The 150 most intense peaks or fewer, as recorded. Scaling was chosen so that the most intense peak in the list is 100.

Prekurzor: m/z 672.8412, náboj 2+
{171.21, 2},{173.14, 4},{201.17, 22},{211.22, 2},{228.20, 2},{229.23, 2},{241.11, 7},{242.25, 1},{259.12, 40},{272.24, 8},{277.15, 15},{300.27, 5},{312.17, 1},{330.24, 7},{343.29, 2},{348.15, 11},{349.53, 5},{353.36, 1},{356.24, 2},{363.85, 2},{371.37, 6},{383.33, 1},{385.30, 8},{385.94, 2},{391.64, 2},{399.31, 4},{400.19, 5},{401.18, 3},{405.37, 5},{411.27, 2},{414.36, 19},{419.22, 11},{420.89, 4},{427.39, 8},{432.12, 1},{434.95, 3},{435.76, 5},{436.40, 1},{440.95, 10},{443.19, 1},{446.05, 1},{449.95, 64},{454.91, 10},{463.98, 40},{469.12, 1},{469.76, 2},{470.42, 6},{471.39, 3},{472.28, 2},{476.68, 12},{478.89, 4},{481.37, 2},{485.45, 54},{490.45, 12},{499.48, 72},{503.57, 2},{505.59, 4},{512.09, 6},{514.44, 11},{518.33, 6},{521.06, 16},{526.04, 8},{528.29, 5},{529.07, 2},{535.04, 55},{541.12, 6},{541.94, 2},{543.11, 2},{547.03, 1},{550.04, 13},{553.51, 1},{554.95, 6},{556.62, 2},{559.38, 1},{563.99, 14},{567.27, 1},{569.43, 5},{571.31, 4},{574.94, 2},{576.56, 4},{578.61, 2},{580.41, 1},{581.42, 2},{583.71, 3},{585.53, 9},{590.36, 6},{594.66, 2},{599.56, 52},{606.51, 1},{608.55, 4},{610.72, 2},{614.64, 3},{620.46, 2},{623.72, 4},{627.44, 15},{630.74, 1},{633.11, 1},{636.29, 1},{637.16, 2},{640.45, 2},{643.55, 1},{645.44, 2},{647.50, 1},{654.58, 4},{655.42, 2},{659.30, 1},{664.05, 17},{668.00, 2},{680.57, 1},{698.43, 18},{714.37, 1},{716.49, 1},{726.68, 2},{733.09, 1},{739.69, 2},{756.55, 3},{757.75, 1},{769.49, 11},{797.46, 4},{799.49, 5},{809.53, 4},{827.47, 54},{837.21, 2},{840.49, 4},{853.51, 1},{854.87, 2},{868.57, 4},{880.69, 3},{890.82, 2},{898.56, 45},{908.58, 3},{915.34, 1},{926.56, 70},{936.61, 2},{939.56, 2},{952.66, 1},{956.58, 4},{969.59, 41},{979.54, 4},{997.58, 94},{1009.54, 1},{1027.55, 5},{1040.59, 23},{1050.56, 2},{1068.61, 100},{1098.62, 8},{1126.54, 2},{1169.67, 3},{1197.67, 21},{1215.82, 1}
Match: ARKAAEAEVAAEE [secure]
Molecular formula: C55H93N17O22; Calculated monoisotopic mass: 1343.6681 Da; Protein match: NADH dehydrogenase [ubiquinone] 1 beta subcomplex subunit 10 (NDUFB10, A0ABM5F100); Protein's organism: Pogona vitticeps; Precursor neutral mass: 1343.668 Da; Order not fixed by the main ion series: A1-R2, A5-E6
Ions assigned:
| m/z | ion |
|---|---|
| 211.22 | b2-NH3 |
| 228.20 | b2 |
| 259.12 | y2-H2O |
| 277.15 | y2 |
| 330.24 | y3-H2O |
| 348.15 | y3 |
| 356.24 | b3 |
| 399.31 | a4 |
| 414.36 | b8^2+ |
| 419.22 | y4 |
| 427.39 | b4 |
| 463.98 | b9^2+ |
| 470.42 | a5 |
| 481.37 | b5-NH3 |
| 499.48 | b10^2+ |
| 518.33 | y5 |
| 535.04 | b11^2+ |
| 599.56 | b12^2+ |
| 627.44 | b6 |
| 664.05 | precursor-H2O^2+ |
| 698.43 | b7 |
| 799.49 | a8 |
| 809.53 | b8-H2O |
| 827.47 | b8 |
| 908.58 | b9-H2O |
| 926.56 | b9 |
| 979.54 | b10-H2O |
| 997.58 | b10 |
| 1040.59 | a11 |
| 1050.56 | b11-H2O |
| 1068.61 | b11 |
| 1169.67 | a12 |
| 1197.67 | b12 |

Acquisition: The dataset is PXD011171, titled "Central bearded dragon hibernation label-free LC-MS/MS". Source species: Pogona vitticeps. Cleavage enzyme: trypsin. The mass spectrometer used for acquisition was Orbitrap Fusion Lumos. Fragments were measured at unit resolution, so match them within 0.5 m/z.